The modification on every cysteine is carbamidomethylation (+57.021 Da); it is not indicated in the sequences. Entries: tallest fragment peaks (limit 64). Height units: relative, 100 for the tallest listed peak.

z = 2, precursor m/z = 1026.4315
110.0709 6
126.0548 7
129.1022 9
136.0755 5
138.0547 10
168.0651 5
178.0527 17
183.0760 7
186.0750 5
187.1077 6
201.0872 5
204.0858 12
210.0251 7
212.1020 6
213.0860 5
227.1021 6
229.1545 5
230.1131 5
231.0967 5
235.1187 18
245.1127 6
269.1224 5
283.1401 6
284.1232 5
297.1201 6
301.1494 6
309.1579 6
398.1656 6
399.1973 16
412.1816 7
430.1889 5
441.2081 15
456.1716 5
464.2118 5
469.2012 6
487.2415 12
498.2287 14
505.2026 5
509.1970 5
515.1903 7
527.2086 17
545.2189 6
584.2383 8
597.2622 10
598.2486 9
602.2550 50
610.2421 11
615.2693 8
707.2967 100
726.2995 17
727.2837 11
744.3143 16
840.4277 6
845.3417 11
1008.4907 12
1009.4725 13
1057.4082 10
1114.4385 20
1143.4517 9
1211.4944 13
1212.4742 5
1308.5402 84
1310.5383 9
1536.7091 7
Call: AQTEGGAEPPGPDAGDPHSDF
How sure: secure, 98%
Formula: C86H122N24O35
Theoretical neutral mass: 2050.8504 Da
Explained intensity: 52%
Backbone bonds with an ion: 10 of 20
Neutral mass: 2050.848 Da
Fragment ions:
110.0709 6 immonium H
126.0548 7 ?
129.1022 9 ?
136.0755 5 ?
138.0547 10 ?
168.0651 5 ?
178.0527 17 ?
183.0760 7 b(2)-NH3
186.0750 5 ?
187.1077 6 ?
201.0872 5 int. AE
204.0858 12 ?
210.0251 7 ?
212.1020 6 int. QT-H2O
213.0860 5 int. PD
227.1021 6 int. EP
229.1545 5 ?
230.1131 5 int. QT
231.0967 5 int. TE
235.1187 18 int. PH
245.1127 6 ?
269.1224 5 ?
283.1401 6 b(3)-H2O
284.1232 5 b(3)-NH3
297.1201 6 ?
301.1494 6 b(3)
309.1579 6 ?
398.1656 6 ?
399.1973 16 ?
412.1816 7 b(4)-H2O
430.1889 5 b(4)
441.2081 15 ?
456.1716 5 int. PDAGD
464.2118 5 int. PPGPD
469.2012 6 b(5)-H2O
487.2415 12 ?
498.2287 14 ?
505.2026 5 y(4)
509.1970 5 ?
515.1903 7 ?
527.2086 17 b(6)-NH3
545.2189 6 ?
584.2383 8 y(5)-H2O
597.2622 10 b(7)-H2O
598.2486 9 b(7)-NH3
602.2550 50 y(5)
610.2421 11 ?
615.2693 8 b(7)
707.2967 100 ?
726.2995 17 b(8)-H2O
727.2837 11 b(8)-NH3
744.3143 16 b(8)
840.4277 6 ?
845.3417 11 y(8)
1008.4907 12 ?
1009.4725 13 ?
1057.4082 10 y(10)
1114.4385 20 y(11)
1143.4517 9 ?
1211.4944 13 y(12)
1212.4742 5 ?
1308.5402 84 y(13)
1310.5383 9 ?
1536.7091 7 ?

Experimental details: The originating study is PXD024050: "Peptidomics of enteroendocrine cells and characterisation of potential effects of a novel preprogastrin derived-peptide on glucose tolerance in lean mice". The sample was prepared from Mus musculus. The peptides were analyzed without enzymatic digestion. The mass spectrometer was Q Exactive.